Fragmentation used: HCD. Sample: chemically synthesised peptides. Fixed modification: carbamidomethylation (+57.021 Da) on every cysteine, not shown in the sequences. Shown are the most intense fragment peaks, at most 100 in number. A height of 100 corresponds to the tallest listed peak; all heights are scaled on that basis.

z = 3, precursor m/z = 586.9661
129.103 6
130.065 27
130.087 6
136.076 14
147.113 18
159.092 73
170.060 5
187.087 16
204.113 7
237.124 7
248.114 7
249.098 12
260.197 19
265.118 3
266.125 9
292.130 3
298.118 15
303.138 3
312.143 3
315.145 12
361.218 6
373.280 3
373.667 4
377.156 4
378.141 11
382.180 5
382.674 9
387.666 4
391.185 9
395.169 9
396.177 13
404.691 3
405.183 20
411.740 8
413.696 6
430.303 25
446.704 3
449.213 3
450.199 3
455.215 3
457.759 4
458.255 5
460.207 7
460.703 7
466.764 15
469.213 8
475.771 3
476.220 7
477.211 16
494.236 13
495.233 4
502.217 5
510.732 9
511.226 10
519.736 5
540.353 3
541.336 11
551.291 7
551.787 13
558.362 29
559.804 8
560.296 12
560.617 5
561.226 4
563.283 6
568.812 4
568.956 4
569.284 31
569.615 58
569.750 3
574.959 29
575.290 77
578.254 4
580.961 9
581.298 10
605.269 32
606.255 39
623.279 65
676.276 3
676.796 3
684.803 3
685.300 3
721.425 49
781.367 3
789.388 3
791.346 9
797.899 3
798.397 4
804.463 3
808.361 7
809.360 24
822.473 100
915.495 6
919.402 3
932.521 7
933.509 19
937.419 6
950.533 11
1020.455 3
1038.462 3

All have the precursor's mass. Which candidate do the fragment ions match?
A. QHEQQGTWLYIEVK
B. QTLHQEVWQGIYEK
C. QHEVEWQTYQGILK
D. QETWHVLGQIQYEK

It is C, QHEVEWQTYQGILK. b and y ion matches: 7 for A, 1 for B, 23 for C and 3 for D.

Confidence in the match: almost certain, 99%
Peaks accounted for:
822.473: y7
159.092: Imm-W
623.279: b5
721.425: y6
606.255: b5-NH3
605.269: b5-H2O
558.362: y5
430.303: y4
809.360: b6
405.183: b6^2
933.509: y8-NH3
260.197: y2
147.113: y1
477.211: b4-NH3
466.764: y8-H2O^2
136.076: Imm-Y
396.177: b6-H2O^2
494.236: b4
249.098: b2-NH3
560.296: y9-NH3^2
315.145: internal-WQ
950.533: y8
378.141: b3-NH3
541.336: y5-NH3
511.226: b8-NH3^2
581.298: prec-H2O^3 isotope
791.346: b6-H2O
580.961: prec-H2O^3
395.169: b3
266.125: b2
510.732: b8-H2O^2
469.213: b7^2
559.804: y9-H2O^2
411.740: y7^2
248.114: b2-H2O
460.703: b7-NH3^2
237.124: internal-TY-CO
932.521: y8-H2O
460.207: b7-H2O^2
130.087: y1-NH3
937.419: b7
361.218: y6^2
129.103: y1-H2O
519.736: b8^2
377.156: b3-H2O
568.812: y9^2
292.130: internal-YQ
475.771: y8^2
265.118: internal-TY
685.300: b11-NH3^2
450.199: internal-TYQG
312.143: b5^2
919.402: b7-H2O
684.803: b11-H2O^2
781.367: a6
1038.462: b8
1020.455: b8-H2O
804.463: y7-H2O
303.138: b5-H2O^2
373.280: y3